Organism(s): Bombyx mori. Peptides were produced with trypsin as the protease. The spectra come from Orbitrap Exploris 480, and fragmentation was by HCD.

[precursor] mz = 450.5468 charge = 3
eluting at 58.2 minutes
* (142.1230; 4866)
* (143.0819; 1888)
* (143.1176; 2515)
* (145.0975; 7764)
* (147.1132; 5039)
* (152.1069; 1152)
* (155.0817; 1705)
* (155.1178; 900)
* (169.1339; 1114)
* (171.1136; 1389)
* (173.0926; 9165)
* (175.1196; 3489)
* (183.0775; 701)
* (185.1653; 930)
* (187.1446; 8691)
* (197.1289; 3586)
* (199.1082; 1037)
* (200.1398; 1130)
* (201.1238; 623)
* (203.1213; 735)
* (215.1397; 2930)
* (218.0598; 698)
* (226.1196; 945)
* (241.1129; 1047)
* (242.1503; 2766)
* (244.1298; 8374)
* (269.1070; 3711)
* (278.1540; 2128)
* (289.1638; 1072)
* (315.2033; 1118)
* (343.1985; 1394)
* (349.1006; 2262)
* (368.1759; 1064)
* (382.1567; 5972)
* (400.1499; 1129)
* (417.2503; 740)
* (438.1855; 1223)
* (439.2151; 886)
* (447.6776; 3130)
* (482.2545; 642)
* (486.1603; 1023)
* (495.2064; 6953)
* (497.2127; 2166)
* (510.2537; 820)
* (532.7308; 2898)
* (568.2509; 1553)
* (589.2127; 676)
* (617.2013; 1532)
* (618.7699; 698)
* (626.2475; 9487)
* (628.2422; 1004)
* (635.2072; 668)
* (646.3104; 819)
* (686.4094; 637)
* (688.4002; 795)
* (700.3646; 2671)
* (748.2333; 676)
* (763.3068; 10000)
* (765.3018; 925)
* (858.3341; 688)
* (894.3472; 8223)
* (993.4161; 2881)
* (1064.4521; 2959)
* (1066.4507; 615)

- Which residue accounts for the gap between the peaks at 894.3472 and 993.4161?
  The interval measures 99.0689 and matches valine (V), residue mass 99.0684.

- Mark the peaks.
  147.1132 y1; 278.1540 y2; 438.1855 y3; 495.2064 y4; 626.2475 y5; 763.3068 y6; 382.1567 y6²⁺; 894.3472 y7; 447.6776 y7²⁺; 993.4161 y8; 497.2127 y8²⁺; 1064.4521 y9; 532.7308 y9²⁺; 568.2509 y10²⁺; 618.7699 y11²⁺; 215.1397 b2; 197.1289 b2-H2O; 187.1446 a2; 143.0819 int(AA); 143.1176 int(AV-CO); 145.0975 int(TA-CO); 155.0817 int(TA-H2O); 171.1136 int(AV); 173.0926 int(TA); 218.0598 int(GC[Carbamidomethyl]); 226.1196 int(TAA-H2O); 241.1129 int(MH-CO); 242.1503 int(AAV); 244.1298 int(TAA); 269.1070 int(MH); 343.1985 int(TAAV); 349.1006 int(MGC[Carbamidomethyl]); 368.1759 int(VMH); 400.1499 int(MHM); 439.2151 int(AVMH); 486.1603 int(HMGC[Carbamidomethyl])

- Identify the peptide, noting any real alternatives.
  1) ITAAVMHMGC[Carbamidomethyl]MK	secure, 99%

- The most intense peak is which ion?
  That peak, m/z 763.3068, is y6: the last 6 residues (HMGCMK), charge 1+.